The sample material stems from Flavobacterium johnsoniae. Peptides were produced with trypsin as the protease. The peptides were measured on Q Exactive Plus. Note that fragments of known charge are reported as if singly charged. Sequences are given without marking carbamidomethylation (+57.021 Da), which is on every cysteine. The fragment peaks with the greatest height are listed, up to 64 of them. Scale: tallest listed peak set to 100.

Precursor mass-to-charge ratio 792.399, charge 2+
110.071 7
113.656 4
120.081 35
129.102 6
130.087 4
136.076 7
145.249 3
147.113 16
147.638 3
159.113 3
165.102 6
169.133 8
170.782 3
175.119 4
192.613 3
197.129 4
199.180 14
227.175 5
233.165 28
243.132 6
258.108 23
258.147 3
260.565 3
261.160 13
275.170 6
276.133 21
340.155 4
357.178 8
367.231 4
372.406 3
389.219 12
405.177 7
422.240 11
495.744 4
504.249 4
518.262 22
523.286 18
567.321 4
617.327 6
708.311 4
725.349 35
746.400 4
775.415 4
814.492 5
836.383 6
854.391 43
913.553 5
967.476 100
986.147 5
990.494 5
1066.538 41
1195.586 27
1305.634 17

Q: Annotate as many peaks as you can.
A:
y1 +K	147.113
y2 +Q	275.170
y3 +F	422.240
y4 +T	523.286
y6 +SD	725.349
y7 +E	854.391
y8 +L	967.476
y9 +V	1066.538
y10 +E	1195.586
b2 +LF	261.160
b3 +Q	389.219
b4 +E	518.262
b5 +V	617.327
y1-H2O	129.102
y1-NH3	130.087
y2-NH3	258.147
y6-NH3	708.311
y7-H2O	836.383
y11-H2O	1305.634
a2	233.165
int(LE)	243.132
int(QE)	258.108
int(FQ)	276.133
int(QEV)	357.178
int(FQE)	405.177
int(FQEV)	504.249
immonium F	120.081

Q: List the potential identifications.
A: LFQEVLESDTFQK 0.99